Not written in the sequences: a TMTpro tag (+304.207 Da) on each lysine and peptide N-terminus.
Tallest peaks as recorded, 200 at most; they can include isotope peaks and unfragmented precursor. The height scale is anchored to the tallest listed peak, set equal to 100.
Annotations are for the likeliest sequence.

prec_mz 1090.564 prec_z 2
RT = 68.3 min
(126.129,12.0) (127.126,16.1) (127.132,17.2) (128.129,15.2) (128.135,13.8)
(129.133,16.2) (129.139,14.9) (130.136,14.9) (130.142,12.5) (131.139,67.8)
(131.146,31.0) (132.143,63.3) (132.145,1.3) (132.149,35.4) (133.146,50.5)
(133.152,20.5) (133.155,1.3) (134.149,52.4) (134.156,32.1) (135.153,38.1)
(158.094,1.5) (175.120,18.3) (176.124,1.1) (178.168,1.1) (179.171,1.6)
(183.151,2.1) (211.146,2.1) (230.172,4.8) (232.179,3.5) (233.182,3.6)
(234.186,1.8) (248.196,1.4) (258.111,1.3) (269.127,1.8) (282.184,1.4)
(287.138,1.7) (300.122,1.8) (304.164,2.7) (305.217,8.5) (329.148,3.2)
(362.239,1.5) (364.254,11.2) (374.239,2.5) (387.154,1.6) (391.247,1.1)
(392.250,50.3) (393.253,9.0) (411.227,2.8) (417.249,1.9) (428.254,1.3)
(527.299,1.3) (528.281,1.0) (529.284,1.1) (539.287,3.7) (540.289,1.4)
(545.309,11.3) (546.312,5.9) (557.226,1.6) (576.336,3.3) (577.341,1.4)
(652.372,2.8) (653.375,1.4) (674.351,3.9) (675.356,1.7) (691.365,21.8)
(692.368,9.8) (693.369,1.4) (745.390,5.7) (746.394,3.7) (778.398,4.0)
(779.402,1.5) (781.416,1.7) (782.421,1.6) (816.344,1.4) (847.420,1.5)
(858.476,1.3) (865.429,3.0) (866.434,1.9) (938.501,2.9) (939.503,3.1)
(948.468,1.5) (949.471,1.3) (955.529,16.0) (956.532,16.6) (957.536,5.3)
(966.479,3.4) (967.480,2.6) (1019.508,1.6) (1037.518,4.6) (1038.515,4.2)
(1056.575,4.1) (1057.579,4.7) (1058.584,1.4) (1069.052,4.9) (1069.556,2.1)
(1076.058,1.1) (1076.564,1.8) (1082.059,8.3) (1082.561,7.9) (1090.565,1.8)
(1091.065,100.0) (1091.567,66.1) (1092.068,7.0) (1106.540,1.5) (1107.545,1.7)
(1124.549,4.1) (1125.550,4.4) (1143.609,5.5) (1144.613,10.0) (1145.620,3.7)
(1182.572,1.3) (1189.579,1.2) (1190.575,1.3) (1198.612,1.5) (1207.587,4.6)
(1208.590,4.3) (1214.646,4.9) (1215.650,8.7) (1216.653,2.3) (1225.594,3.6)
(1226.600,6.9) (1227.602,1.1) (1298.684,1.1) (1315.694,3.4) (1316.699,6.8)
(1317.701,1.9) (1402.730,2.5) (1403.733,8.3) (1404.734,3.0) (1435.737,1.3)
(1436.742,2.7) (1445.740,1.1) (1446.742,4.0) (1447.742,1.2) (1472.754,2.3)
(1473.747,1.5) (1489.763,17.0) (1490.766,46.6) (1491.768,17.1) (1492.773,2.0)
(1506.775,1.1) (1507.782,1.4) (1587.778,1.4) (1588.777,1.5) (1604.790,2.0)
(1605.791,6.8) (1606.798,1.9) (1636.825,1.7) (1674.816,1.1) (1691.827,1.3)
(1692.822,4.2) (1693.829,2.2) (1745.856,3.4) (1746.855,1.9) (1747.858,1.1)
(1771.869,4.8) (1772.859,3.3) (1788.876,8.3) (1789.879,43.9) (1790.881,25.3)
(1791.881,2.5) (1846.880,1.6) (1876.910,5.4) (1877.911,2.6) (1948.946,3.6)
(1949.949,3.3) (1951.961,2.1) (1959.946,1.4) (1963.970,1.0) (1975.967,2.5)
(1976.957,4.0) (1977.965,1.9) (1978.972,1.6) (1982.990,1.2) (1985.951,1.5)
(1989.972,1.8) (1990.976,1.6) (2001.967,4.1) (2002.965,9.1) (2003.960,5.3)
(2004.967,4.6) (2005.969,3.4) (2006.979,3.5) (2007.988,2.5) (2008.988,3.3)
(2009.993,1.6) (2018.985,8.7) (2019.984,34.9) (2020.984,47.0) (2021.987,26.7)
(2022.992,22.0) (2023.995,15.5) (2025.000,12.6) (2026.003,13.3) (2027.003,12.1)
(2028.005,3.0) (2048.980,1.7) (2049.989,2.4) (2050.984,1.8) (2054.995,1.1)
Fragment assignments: 126.129 is tag reporter | 127.126 is tag reporter | 127.132 is tag reporter | 128.129 is tag reporter | 128.135 is tag reporter | 129.133 is tag reporter | 129.139 is tag reporter | 130.136 is tag reporter | 130.142 is tag reporter | 131.139 is tag reporter | 131.146 is tag reporter | 132.143 is tag reporter | 132.145 is tag reporter | 132.149 is tag reporter | 133.146 is tag reporter | 133.152 is tag reporter | 133.155 is tag reporter | 134.149 is tag reporter | 134.156 is tag reporter | 135.153 is tag reporter | 158.094 is y1-NH3 | 175.120 is y1 | 176.124 is y1 isotope | 183.151 is int. PI-CO | 211.146 is int. PI | 258.111 is int. EQ | 282.184 is int. PIA | 287.138 is y2-NH3 | 300.122 is int. PSD | 304.164 is y2 | 305.217 is tag ion | 329.148 is int. AEQ | 364.254 is a1 | 387.154 is int. PSDS | 392.250 is b1 | 393.253 is b1 isotope | 411.227 is int. PIAE | 417.249 is y3 | 527.299 is y4-H2O | 528.281 is y4-NH3 | 539.287 is int. PIAEQ | 540.289 is int. PIAEQ isotope | 545.309 is y4 | 546.312 is y4 isotope | 576.336 is b3 | 577.341 is b3 isotope | 652.372 is int. PIAEQI | 653.375 is int. PIAEQI isotope | 674.351 is y5 | 675.356 is y5 isotope | 691.365 is b4 | 692.368 is b4 isotope | 693.369 is b4 2nd isotope | 745.390 is y6 | 746.394 is y6 isotope | 778.398 is b5 | 779.402 is b5 isotope | 847.420 is b6-H2O | 858.476 is y7 | 865.429 is b6 | 866.434 is b6 isotope | 938.501 is y8-NH3 | 939.503 is y8-NH3 isotope | 948.468 is b7-H2O | 949.471 is b7-H2O isotope | 955.529 is y8 | 956.532 is y8 isotope | 957.536 is y8 2nd isotope | 966.479 is b7 | 967.480 is b7 isotope | 1019.508 is b8-H2O | 1037.518 is b8 | 1038.515 is b8 isotope | 1056.575 is y9 | 1057.579 is y9 isotope | 1058.584 is y9 2nd isotope | 1082.059 is precursor-NH3^2 | 1082.561 is precursor-NH3^2 isotope | 1090.565 is precursor^2 | 1106.540 is b9-H2O | 1107.545 is b9-H2O isotope | 1124.549 is b9 | 1125.550 is b9 isotope | 1143.609 is y10 | 1207.587 is b10-H2O | 1208.590 is b10-H2O isotope | 1214.646 is y11 | 1225.594 is b10 | 1315.694 is y12 | 1402.730 is y13 | 1435.737 is b12 | 1489.763 is y14 | 1506.775 is b13 | 1507.782 is b13 isotope | 1604.790 is y15 | 1691.827 is y16 | 1745.856 is b15-H2O | 1746.855 is b15-H2O isotope | 1747.858 is b15-H2O 2nd isotope | 1788.876 is y17
Top hit: SPSDSSTASTPIAEQIER, probability 0.99
Chemical formula: C84[13C]7H151N23[15N]2O36; Calculated mass: 2179.0929 Da; Explained intensity: 56%; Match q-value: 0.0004; Source protein: Drebrin (Dbn1, Q9QXS6); Position in protein: 385-402; Organism: Mus musculus; Stretches of unproven order: none

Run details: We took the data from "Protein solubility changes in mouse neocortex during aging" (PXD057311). The sample is from Mus musculus. Sample conditions: run type: fraction series; material: neocortex; fraction: basic pH fraction 30. Digestion was done with trypsin. Tandem mass spectra were obtained on Orbitrap Exploris 480 by means of HCD fragmentation.